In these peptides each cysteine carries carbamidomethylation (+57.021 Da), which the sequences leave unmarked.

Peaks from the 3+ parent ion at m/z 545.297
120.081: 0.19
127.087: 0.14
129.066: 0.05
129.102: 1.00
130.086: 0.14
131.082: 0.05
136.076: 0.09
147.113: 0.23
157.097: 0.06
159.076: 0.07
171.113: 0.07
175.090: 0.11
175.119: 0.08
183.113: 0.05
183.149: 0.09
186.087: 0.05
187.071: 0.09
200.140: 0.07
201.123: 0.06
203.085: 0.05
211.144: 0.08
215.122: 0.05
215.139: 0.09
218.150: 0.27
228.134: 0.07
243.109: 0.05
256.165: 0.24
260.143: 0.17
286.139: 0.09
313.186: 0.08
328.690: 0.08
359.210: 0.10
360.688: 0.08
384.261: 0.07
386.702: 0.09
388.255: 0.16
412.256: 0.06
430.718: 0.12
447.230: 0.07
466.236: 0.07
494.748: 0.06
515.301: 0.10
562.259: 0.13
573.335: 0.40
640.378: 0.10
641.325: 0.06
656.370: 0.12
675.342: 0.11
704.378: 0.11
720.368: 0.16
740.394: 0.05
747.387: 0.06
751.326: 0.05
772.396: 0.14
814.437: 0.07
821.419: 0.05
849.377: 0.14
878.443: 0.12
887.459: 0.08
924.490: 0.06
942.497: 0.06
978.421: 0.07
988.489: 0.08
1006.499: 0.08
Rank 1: MKVGVIGAGTM(ox)GQGIAK
Probability correct: 0.99
PTMs: oxidation on M11
Matched intensity: 58%
Cleavages seen: 11 of 16
Observed mass: 1632.869 Da
Peak labels: y1-H2O (129.102) | y1-NH3 (130.086) | y1 (147.113) | internal GAG (186.087) | y2-H2O (200.140) | y2-NH3 (201.123) | y2 (218.150) | internal GQG (243.109) | internal VGV (256.165) | b2 (260.143) | y7-CH4SO 2+ (328.690) | b3 (359.210) | y7 2+ (360.688) | internal KVGV (384.261) | y4 (388.255) | y9-H2O 2+ (430.718) | y10-H2O 2+ (466.236) | y11-H2O 2+ (494.748) | b5 (515.301) | y6 (573.335) | y7-CH4SO (656.370) | y7 (720.368) | y9-CH4SO (814.437) | y8 (821.419) | y9 (878.443) | y11-CH4SO (942.497) | y11-H2O (988.489) | y11 (1006.499)

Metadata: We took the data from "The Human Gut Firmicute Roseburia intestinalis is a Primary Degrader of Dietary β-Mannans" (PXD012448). The analysed material came from Roseburia intestinalis L1-82. The digest was prepared with trypsin. Instrument: Q Exactive (fragmentation by HCD).